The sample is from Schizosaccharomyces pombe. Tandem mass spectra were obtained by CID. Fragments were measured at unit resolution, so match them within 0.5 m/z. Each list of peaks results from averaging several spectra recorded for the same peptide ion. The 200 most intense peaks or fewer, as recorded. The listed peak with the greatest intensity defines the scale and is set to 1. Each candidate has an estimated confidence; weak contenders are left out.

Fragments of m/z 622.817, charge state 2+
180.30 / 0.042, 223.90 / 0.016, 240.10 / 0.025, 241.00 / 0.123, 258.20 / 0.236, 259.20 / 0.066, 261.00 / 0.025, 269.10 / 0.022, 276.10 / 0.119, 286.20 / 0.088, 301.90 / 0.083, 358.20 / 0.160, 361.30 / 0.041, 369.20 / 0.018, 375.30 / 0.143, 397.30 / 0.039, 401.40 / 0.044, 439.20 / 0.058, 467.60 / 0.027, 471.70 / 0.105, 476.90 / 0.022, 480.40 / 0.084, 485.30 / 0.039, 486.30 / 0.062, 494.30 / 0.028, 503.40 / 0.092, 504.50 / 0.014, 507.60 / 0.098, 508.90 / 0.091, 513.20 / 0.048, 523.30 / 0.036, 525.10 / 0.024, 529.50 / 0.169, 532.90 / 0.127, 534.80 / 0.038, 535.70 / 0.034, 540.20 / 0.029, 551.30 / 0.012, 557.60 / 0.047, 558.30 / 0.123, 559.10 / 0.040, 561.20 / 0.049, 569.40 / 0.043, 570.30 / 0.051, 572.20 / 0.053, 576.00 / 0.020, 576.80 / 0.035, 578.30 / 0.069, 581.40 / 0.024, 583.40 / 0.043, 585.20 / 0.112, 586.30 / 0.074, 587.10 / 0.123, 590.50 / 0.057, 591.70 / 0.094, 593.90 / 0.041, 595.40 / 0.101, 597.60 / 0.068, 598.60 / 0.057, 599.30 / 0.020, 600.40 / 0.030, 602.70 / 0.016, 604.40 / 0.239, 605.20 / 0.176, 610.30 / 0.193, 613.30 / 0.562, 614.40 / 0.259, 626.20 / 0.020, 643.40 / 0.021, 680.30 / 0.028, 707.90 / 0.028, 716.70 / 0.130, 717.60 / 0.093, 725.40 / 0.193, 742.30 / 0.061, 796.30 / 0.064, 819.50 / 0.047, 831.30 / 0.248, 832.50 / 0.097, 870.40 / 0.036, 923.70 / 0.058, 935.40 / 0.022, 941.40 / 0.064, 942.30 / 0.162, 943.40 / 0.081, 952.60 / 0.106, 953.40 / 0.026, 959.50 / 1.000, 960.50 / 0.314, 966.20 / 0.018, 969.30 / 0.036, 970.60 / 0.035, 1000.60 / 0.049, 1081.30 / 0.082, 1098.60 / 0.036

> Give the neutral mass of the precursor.
(m/z − 1.00728) × 2 = 1243.619 Da.

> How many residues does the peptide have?
Length: 10 residues.

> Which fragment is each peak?
276.10: y2; 375.30: y3; 503.40: y4; 301.90: y5^2+; 831.30: y7; 959.50: y8; 480.40: y8^2+; 286.20: b2; 529.50: b4; 643.40: b5; 742.30: b6; 870.40: b7; 1098.60: b9; 358.20: y3-17; 485.30: y4-18; 486.30: y4-17; 397.30: b3-17; 626.20: b5-17; 725.40: b6-17; 952.60: b8-17; 258.20: a2 or y2-18; 504.50: y4 M+1; 953.40: b8-17 M+1; 960.50: y8 M+1

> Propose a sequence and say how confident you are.
WVQDNVQVEK [99%]

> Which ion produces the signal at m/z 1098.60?
The peak at m/z 1098.60 is assigned to b9, which represents the first 9 residues (WVQDNVQVE), charge 1+.

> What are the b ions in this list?
b2, b4, b5, b6, b7 and b9.

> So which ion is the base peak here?
The ion at m/z 959.50 is y8, corresponding to the last 8 residues (QDNVQVEK), charge 1+.